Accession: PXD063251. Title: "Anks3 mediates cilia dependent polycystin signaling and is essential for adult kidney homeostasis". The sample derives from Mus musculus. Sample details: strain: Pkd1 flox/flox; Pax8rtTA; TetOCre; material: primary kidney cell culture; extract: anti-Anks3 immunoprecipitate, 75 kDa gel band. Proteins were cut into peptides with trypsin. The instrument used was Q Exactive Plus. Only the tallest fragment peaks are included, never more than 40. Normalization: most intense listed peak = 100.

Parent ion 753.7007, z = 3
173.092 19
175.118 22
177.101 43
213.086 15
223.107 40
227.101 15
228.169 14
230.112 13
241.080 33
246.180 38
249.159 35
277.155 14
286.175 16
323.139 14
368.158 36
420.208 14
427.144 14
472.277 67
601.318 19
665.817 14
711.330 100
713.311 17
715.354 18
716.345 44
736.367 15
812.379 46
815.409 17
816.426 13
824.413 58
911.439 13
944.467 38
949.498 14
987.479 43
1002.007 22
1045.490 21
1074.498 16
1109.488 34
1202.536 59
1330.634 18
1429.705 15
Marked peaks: 246.180 = y2, 472.277 = y4, 601.318 = y5, 716.345 = y6, 815.409 = y7, 944.467 = y8, 1202.536 = y10, 1330.634 = y11, 665.817 = y11^2, 1429.705 = y12, 715.354 = y12^2, 228.169 = y2-H2O, 241.080 = b2-NH3, 427.144 = b4-NH3, 713.311 = b7-H2O, 812.379 = b8-H2O, 911.439 = b9-H2O, 230.112 = a2, 227.101 = internal EP
Plausible peptides:
  QEADSSLVVKEEEVDEPEVK (fairly high)
Modified residues: none
Molecular formula: C95H155N23O40
Calculated monoisotopic mass: 2258.0802 Da
Intensity explained: 46%
Bond coverage: 9 of 19
Observed mass: 2258.080 Da
Order not shown by the fragments: Q1-V8, P17-E18, V19-K20